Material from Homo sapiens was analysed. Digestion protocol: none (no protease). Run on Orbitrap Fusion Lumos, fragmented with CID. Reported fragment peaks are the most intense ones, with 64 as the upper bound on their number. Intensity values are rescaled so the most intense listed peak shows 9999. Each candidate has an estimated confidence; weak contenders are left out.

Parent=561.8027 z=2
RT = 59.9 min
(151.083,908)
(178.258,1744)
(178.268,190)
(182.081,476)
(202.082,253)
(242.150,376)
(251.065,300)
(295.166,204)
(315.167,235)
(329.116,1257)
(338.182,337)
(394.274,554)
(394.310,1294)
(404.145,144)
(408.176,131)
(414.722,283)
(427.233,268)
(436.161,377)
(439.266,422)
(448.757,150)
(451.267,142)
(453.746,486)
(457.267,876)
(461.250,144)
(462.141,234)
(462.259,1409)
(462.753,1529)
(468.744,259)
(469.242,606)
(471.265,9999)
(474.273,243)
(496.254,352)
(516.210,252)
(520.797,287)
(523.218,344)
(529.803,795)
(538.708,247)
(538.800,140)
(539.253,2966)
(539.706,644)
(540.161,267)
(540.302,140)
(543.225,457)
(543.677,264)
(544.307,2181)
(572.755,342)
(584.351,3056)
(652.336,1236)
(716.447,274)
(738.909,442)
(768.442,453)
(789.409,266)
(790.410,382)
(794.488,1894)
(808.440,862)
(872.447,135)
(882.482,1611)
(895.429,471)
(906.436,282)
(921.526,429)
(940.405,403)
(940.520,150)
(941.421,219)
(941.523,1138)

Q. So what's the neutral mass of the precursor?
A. In daltons, 1121.591, from (m/z − 1.00728) × 2.

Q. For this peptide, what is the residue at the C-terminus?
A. Y, that is, tyrosine.

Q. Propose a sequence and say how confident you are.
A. SNLRLPLM[Oxidation]Y, 0.99

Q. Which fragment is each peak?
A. 471.265: b4, 584.351: b5, 539.253: y4, 794.488: b7, 462.753: b8-NH3++, 462.259: b8-H2O++, 329.116: y2, 652.336: y5, 941.523: b8, 808.440: y6, 529.803: p-CH4SO++, 182.081: y1, 921.526: y7, 202.082: b2, 315.167: b3